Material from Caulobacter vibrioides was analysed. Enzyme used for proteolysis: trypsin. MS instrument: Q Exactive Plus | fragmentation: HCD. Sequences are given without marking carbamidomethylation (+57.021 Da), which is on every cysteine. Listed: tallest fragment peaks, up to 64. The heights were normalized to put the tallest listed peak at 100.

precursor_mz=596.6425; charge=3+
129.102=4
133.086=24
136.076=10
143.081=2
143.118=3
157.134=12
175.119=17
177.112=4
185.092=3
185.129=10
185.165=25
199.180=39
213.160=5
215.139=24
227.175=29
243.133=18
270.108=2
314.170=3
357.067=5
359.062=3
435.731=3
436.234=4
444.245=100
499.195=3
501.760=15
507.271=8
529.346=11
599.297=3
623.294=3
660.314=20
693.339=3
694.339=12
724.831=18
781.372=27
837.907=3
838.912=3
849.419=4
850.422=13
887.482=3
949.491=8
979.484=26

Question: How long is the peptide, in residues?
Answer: It contains 15 residues.

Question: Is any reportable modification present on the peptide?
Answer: No reportable modification.

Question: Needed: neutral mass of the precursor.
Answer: Evaluating 3 × (m/z − 1.00728) gives 1786.906 Da.

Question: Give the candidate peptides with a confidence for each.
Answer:
1) ILLEAMDDPYQRPAR, 99%

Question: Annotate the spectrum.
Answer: 136.076 imm. Y, 175.119 y1, 199.180 a2, 215.139 int(LE-CO), 227.175 b2, 243.133 int(LE), 314.170 int(LEA), 435.731 y7-NH3 2+, 444.245 y7 2+, 501.760 y8 2+, 660.314 y11 2+, 724.831 y12 2+, 781.372 y13 2+, 837.907 y14 2+, 887.482 y7

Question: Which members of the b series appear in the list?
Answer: b2.

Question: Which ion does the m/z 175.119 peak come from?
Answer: The peak at m/z 175.119 comes from y1, that is, the last residue (R), charge 1+.

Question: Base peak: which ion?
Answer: The m/z 444.245 peak is y7 2+, meaning the last 7 residues (PYQRPAR), charge 2+.